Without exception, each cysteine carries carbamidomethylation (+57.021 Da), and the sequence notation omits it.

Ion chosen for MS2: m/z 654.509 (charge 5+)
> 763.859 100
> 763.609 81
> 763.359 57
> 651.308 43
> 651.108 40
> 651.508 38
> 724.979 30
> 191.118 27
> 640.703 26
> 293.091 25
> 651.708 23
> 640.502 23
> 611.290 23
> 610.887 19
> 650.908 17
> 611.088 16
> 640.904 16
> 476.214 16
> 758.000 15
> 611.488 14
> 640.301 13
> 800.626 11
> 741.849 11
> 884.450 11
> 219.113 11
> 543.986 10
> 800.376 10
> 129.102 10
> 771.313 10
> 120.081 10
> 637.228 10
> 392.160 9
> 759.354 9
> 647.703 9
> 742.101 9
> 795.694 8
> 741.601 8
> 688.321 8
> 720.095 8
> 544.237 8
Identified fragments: y18^3+ (724.979), y19^3+ (758.000), y20^3+ (795.694), y26^5+ (610.887), y27^5+ (640.301), b2 (219.113), b8 (884.450), y1-H2O (129.102), a2 (191.118), precursor-H2O^5+ (650.908), precursor-NH3^5+ (651.108), imm(F) (120.081), y26^5+ M+1 (611.088), y26^5+ M+2 (611.290), y26^5+ M+3 (611.488), y27^5+ M+1 (640.502), y27^5+ M+2 (640.703), y27^5+ M+3 (640.904), precursor-NH3^5+ M+1 (651.308), precursor-NH3^5+ M+2 (651.508), precursor-NH3^5+ M+3 (651.708)
Top candidate: AFSSKSYLLVHQQTHAEEKPYGCNECGK (tentative)
Precursor neutral mass: 3267.509 Da

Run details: Sample conditions: run type: standard. The fragmentation method was HCD. Source: synthetic peptides.